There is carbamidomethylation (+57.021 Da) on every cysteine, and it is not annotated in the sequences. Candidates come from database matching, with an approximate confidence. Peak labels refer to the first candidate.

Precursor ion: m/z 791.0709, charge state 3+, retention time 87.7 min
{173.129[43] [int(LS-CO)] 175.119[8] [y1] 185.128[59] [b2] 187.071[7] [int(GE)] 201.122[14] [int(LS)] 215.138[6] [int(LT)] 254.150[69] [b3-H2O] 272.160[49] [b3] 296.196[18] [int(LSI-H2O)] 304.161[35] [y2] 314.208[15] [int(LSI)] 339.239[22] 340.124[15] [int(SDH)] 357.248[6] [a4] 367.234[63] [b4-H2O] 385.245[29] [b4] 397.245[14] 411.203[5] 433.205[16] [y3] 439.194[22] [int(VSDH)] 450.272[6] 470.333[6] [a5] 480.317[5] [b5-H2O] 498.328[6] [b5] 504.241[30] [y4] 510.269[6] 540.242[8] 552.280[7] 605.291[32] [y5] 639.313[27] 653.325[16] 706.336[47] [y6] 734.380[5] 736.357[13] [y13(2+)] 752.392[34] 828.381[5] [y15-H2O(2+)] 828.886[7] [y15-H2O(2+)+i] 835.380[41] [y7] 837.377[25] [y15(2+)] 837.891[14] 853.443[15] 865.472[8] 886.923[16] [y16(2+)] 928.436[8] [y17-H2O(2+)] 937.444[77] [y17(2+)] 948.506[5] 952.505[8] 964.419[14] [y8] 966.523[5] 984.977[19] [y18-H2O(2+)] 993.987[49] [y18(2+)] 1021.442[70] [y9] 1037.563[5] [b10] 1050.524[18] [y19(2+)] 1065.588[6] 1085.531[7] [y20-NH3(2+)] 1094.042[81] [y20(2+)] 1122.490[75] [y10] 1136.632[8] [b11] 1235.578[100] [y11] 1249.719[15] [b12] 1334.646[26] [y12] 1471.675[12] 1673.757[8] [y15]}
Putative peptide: ALSILTVSDHVLTGEETTAEER
Conf.: 99%
Molecular formula: C100H167N27O39 | Precursor error: -0.2 ppm | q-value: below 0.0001 | Source protein: Purine nucleoside phosphorylase DeoD-type (deoD, O34925) | Protein's organism: Bacillus subtilis | Stretches of unproven order: A1-L2, S8-D9

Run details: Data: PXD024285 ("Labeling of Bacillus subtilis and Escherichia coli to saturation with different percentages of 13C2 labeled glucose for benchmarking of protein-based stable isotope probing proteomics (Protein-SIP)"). Species listed for the study: Escherichia coli and Bacillus subtilis subsp. subtilis 6051-HGW. Cell pellets lysed in SDS/DTT buffer at 95 °C, FASP tryptic digestion; 400-800 ng peptides on C18 precolumn and 50 cm PepMap C18 column, 140 min gradient, Q Exactive Plus, MS1 resolution 70,000, data-dependent MS/MS. Experimental condition: strain: ATCC 6051; material: cells; medium: Bacillus minimal medium with glucose; treatment: glucose-2-13C labeling; dose: 0% 13C2 glucose (natural abundance). The peptides come from proteins digested with trypsin. For these measurements the instrument was Q Exactive Plus and fragmentation was done by HCD.